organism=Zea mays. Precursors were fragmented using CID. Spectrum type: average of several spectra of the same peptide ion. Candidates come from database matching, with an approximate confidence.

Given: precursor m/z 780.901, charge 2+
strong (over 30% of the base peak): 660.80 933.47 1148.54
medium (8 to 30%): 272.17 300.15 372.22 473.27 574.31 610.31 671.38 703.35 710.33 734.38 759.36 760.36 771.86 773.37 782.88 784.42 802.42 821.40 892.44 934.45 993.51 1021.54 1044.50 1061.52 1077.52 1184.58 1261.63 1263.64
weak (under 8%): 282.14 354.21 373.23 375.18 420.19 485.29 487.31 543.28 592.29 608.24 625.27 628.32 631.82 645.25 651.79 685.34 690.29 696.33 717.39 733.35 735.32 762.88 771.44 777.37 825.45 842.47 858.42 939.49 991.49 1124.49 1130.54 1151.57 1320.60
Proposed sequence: EGIISQMVETTPQK
Probability: 99%
Modifications: none
Molecular formula: C66H113N17O24S
Theoretical neutral mass: 1559.7865 Da
Residues the ladder does not order: E1-I3, P12-K14
Peak assignments:
* 1148.54 = y10
* 933.47 = y8
* 802.42 = y7
* 703.35 = y6
* 934.45 = y8 iso1
* 372.22 = y3
* 300.15 = b3
* 1061.52 = y9
* 1261.63 = y11
* 610.31 = b6-H2O
* 1044.50 = y9-NH3
* 784.42 = y7-H2O
* 574.31 = y5
* 473.27 = y4
* 759.36 = b7
* 858.42 = b8
* 282.14 = b3-H2O
* 628.32 = b6
* 1130.54 = y10-H2O
* 354.21 = y3-H2O
* 685.34 = y6-H2O